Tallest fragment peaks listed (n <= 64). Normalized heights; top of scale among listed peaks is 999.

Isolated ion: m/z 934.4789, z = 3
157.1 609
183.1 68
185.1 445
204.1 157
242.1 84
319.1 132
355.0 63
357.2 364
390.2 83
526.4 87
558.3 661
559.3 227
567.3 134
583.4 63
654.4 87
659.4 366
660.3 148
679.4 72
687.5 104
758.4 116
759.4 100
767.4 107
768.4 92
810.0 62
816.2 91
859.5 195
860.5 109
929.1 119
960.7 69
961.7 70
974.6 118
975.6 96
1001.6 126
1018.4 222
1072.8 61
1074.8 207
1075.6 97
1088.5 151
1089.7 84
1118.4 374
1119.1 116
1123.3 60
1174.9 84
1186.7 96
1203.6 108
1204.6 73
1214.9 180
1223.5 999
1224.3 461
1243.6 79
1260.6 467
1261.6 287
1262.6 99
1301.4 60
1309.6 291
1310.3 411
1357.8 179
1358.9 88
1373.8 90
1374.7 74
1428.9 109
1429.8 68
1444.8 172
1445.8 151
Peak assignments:
ion	m/z
y2 +GK	204.1
y3 +D	319.1
y4 +A	390.2
y6 +PA	558.3
y7 +T	659.4
y8 +V	758.4
y9 +T	859.5
y10 +D	974.6
y11 +N	1088.5
y12 +D	1203.6
y13 +G	1260.6
y14 +L	1373.8
y14²⁺	687.5
y15 +A	1444.8
y19²⁺	960.7
y20²⁺ +D	1018.4
y21²⁺ +I	1074.8
y22²⁺ +S	1118.4
y23²⁺ +L	1174.9
y24²⁺ +P	1223.5
y26²⁺ +GD	1309.6
b2 +AI	185.1
b3 +G	242.1
b4 +D	357.2
b6 +PL	567.3
b7 +S	654.4
b8 +I	767.4
b13	1357.8
b14 +A	1428.9
y13-NH3	1243.6
a2	157.1
y6+i	559.3
y7+i	660.3
y9+i	860.5
y11+i	1089.7
y12+i	1204.6
y13+i	1261.6
b13+i	1358.9
y14+i	1374.7
b14+i	1429.8
y15+i	1445.8
Match: AIGDPLSIDTKFVALGDNDTVTPAADGK (0.99)
Error: +0.6 ppm
Share of listed intensity explained: 76%
Backbone bonds with an ion: 21 of 27
Observed mass: 2800.415 Da

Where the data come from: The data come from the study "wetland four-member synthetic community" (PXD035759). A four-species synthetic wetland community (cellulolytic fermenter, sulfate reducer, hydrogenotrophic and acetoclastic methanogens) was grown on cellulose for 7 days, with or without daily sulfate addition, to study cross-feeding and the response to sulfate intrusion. Experimental condition: organism: Ruminiclostridium cellulolyticum + Desulfovibrio vulgaris + Methanospirillum hungatei + Methanosaeta concilii; strain: H10 + Hildenborough + JF-1 + GP6; material: cells (quad-culture cell pellet); medium: modified VM medium with 10 g/L cellulose. For digestion, trypsin was used. Fragmentation: HCD; instrument: LTQ Orbitrap Elite. Fragment m/z values are accurate only to about 0.5.